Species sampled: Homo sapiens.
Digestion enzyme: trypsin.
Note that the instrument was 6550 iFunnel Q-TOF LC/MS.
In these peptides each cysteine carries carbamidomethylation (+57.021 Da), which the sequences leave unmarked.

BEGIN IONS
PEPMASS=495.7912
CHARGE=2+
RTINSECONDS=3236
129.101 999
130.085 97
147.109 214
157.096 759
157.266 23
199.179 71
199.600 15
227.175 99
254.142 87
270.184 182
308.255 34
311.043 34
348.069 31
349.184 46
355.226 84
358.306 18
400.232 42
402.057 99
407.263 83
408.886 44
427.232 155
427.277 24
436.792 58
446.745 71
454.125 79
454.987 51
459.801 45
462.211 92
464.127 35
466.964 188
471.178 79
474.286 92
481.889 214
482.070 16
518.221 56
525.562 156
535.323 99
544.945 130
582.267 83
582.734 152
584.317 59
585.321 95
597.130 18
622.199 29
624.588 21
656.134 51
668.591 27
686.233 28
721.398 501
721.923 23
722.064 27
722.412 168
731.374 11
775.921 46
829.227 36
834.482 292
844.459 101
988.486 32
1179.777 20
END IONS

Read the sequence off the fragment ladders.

A neutral mass of 989.568 Da follows from the precursor at m/z 495.7912 with charge 2+.

y ladder as read from the C-terminus, with water plus a proton (19.018) as the base:
y(n) 407.263: +388.245 = an unread stretch
y(n) 535.323: +128.060 = Q
y(n) 721.398: +186.075 = W
y(n) 834.482: +113.084 = L/I
What remains between the final y ion and the whole peptide (MH+)? 156.09 = a gap that may be R, or G + V (this step gives no order)

In the b series, reading runs from the N-terminus and begins at a proton (1.007):
b(n) 157.096: +156.089 = a gap that may be R, or G + V (this step gives no order)
b(n) 270.184: +113.088 = L/I
b(n) 584.317: +314.133 = a gap that may be Q + W (this step gives no order)
b(n) 731.374: +147.057 = F
b(n) 844.459: +113.085 = L/I
From the end of the b ladder to the whole peptide (MH+, less water): 128.11 = K

Partial sequence: [156.089 Da]LWQFLK. L = Leu or Ile.

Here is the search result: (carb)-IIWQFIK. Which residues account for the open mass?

156.089 = (carb)-I (calculated 156.090)
Whole peptide: calculated 989.570 Da, measured 989.568.

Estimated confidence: probable, 90%
Annotated peaks: y3 = 407.263; y4 = 535.323; y5 = 721.398; y6 = 834.482; b1 = 157.096; b2 = 270.184; b4 = 584.317; b5 = 731.374; b6 = 844.459; y1-NH3 = 130.085; a1 = 129.101; internal WQF = 462.211